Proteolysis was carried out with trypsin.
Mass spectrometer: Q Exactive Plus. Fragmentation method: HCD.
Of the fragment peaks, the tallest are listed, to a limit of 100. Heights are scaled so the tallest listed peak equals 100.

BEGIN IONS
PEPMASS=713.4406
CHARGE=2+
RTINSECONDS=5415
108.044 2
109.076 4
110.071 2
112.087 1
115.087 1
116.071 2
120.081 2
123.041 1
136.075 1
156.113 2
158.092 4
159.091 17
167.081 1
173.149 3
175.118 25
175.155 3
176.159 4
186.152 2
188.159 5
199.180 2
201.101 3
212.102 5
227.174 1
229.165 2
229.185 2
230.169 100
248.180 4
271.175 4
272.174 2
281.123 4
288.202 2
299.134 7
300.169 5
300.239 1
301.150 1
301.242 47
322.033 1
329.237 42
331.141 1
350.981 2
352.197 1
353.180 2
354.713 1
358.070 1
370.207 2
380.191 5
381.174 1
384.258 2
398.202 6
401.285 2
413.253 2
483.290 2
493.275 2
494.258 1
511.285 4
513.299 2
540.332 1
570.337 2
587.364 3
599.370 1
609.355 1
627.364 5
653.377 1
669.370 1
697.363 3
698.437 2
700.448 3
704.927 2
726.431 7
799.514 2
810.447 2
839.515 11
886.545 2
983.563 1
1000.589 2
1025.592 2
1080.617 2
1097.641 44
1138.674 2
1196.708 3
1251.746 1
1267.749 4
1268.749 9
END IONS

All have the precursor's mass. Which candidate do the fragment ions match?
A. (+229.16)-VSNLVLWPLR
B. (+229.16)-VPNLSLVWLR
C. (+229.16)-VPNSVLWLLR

C.

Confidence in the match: 99%
Marked peaks: 175.118 = y1 | 288.202 = y2 | 401.285 = y3 | 587.364 = y4 | 700.448 = y5 | 799.514 = y6 | 886.545 = y7 | 1000.589 = y8 | 1097.641 = y9 | 329.237 = b1 | 540.332 = b3 | 627.364 = b4 | 726.431 = b5 | 839.515 = b6 | 1025.592 = b7 | 1138.674 = b8 | 158.092 = y1-NH3 | 271.175 = y2-NH3 | 384.258 = y3-NH3 | 570.337 = y4-NH3 | 983.563 = y8-NH3 | 1080.617 = y9-NH3 | 609.355 = b4-H2O | 301.242 = a1 | 599.370 = a4 | 698.437 = a5 | 704.927 = parent-NH3²⁺ | 199.180 = int(LL-CO) | 212.102 = int(PN) | 227.174 = int(LL) | 272.174 = int(LW-CO) | 281.123 = int(PNS-H2O) | 299.134 = int(PNS) | 300.169 = int(LW) | 301.150 = int(NSV) | 398.202 = int(PNSV) | 413.253 = int(LWL) | 511.285 = int(PNSVL) | 697.363 = int(PNSVLW) | 112.087 = imm R-NH3 | 159.091 = imm W | 230.169 = whole tag